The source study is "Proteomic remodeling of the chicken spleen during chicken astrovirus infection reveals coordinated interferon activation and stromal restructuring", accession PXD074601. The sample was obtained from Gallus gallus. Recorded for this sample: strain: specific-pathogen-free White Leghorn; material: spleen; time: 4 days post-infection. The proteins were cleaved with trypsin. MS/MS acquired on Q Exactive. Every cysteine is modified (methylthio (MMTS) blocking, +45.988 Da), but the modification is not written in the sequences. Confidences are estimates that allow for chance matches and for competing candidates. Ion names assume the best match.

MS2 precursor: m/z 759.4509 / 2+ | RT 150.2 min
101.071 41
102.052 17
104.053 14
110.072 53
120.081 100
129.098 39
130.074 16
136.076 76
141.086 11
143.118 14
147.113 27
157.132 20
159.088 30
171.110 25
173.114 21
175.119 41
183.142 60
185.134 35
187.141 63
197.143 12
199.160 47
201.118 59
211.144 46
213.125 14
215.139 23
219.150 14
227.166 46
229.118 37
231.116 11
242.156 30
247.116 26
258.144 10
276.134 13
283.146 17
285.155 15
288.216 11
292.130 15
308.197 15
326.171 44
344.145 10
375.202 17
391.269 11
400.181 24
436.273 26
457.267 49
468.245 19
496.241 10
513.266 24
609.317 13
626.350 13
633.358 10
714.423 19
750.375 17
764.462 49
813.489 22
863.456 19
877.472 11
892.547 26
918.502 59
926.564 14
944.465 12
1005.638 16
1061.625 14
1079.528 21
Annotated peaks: y4+ at 457.267, y7+ +PPI at 764.462, y8+ +K at 892.547, y9+ +L at 1005.638, b2+ +LD at 229.118, b4+ +GN at 400.181, b5+ +L at 513.266, b6+ +L at 626.350, b10+ at 1061.625, b5-NH3+ at 496.241, b6-NH3+ at 609.317, a3+ at 258.144
Proposed peptides:
- LDGNLLKPPIPLDL (90%)
Modified residues: none
Theoretical neutral mass: 1516.8865 Da
Mass error: +0.5 ppm
Intensity explained: 17%
Cleavages seen: 6 of 13
Organism: Gallus gallus
Precursor neutral mass: 1516.887 Da
Termini: one end was not made by the enzyme
Order not fixed by the main ion series: L1-D2, G3-N4, P8-I10, P11-L14